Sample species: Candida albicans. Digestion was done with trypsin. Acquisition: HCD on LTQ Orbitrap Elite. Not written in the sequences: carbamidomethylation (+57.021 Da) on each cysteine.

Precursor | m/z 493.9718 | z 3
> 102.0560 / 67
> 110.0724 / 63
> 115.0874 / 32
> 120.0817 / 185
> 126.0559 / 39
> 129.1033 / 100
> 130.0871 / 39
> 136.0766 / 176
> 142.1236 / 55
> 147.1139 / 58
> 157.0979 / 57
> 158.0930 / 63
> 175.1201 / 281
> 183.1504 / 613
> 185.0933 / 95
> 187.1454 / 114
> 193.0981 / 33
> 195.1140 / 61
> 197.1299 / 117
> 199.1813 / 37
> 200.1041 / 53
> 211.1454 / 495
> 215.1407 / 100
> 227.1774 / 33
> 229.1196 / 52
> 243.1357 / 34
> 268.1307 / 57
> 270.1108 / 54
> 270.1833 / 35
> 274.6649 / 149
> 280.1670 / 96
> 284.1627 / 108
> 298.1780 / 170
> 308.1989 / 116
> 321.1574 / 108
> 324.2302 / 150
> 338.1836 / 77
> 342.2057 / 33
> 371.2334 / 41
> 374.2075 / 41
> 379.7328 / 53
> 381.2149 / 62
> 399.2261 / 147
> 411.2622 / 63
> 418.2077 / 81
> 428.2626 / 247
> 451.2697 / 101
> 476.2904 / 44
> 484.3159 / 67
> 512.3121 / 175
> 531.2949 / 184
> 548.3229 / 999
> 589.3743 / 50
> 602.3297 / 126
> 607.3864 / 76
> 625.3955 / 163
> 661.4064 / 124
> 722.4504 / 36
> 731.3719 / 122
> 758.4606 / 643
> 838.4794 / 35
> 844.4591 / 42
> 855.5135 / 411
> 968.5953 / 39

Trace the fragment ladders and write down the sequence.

The precursor ion (m/z 493.9718, charge 3+) has a neutral mass of 1478.894 Da.

The y-ion series, read from the C-terminus, with a start of 19.018 (water plus a proton):
y1 175.1201: +156.1023 = R
y2 338.1836: +163.0635 = Y
y3 451.2697: +113.0861 = L/I
y4 548.3229: +97.0532 = P
y5 661.4064: +113.0835 = L/I
y6 758.4606: +97.0542 = P
y7 855.5135: +97.0529 = P
y8 968.5953: +113.0818 = L/I
MH+ minus the last y ion: 511.31 = a gap, not read here

From the N-terminus, the b series, with one proton (1.007) as its origin:
b2 215.1407: +214.1334 = tentatively L/I + T, order unknown
b4 399.2261: +184.0854 = tentatively P + S, order unknown
b5 512.3121: +113.0860 = L/I
b6 625.3955: +113.0834 = L/I
b7 722.4504: +97.0549 = P

These steps get as far as [214.1334 Da][184.0854 Da]LLPPLPLYR, leaving the gaps open. Read L as L or I.

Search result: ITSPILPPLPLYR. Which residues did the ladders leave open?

Gap 214.1334 -> IT (214.132)
Gap 184.0854 -> SP (184.085)
Whole peptide: calculated 1478.886 Da, measured 1478.894.

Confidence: 99%
Explained peaks:
y4 548.3229
y6 758.4606
PI-CO internal 183.1504
PI internal 211.1454
y7 855.5135
y1 175.1201
y7 2+ 428.2626
y4-NH3 531.2949
imm Y 136.0766
b5 512.3121
SPI internal 298.1780
b6 625.3955
PIL internal 324.2302
y4 2+ 274.6649
b4 399.2261
y5 661.4064
b2-H2O 197.1299
LPP internal 308.1989
a2 187.1454
y2-NH3 321.1574
b3-H2O 284.1627
y3 451.2697
b2 215.1407
SPI-H2O internal 280.1670
SP internal 185.0933
y2 338.1836
b6-H2O 607.3864
a5 484.3159
SPIL internal 411.2622
y1-NH3 158.0930
b4-H2O 381.2149
PP internal 195.1140
SP-CO internal 157.0979
y6 2+ 379.7328
y8-NH3 2+ 476.2904
a4 371.2334
PLY internal 374.2075
y8 968.5953
IL-CO internal 199.1813
b7 722.4504
y7-NH3 838.4794
IL internal 227.1774